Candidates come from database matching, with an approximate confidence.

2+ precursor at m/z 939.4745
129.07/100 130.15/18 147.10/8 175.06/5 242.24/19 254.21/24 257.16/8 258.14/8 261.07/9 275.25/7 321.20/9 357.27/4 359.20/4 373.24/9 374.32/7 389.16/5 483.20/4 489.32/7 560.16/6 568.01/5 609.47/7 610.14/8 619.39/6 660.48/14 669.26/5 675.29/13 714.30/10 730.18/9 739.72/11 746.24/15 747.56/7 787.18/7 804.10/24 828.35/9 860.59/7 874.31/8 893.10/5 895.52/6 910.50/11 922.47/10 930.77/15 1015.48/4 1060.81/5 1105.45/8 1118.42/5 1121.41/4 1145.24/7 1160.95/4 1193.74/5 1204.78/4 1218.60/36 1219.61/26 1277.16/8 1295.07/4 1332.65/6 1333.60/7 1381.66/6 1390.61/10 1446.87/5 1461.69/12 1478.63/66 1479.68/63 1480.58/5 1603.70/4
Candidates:
1) GTIKPYPNFNAADDVQK, 99%
Modified residues: none
Elemental formula: C84H128N22O27
Calculated mass: 1876.9319 Da
Intensity explained: 62%
Cleavages seen: 10 of 16
Protein match: Annexin (anxa4.L, Q90X16)
Position in protein: 8-24
Peaks accounted for: 147.10: y1+, 275.25: y2+, 489.32: y4+, 675.29: y6+, 746.24: y7+, 1121.41: y10+, 1218.60: y11+, 610.14: y11++, 1381.66: y12+, 1478.63: y13+, 739.72: y13++, 804.10: y14++, 660.48: b6+, 1603.70: b15+, 129.07: y1-H2O+, 257.16: y2-H2O+, 258.14: y2-NH3+, 357.27: y3-NH3+, 1461.69: y13-NH3+, 254.21: b3-H2O+, 930.77: precursor-H2O++, 1219.61: y11+ iso1, 1479.68: y13+ iso1

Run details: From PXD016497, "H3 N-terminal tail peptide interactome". Sample origin: Xenopus laevis. Peptides were generated by digestion with trypsin. Tandem mass spectra were obtained on Orbitrap Fusion by means of HCD fragmentation. Fragment m/z values are accurate only to about 0.5.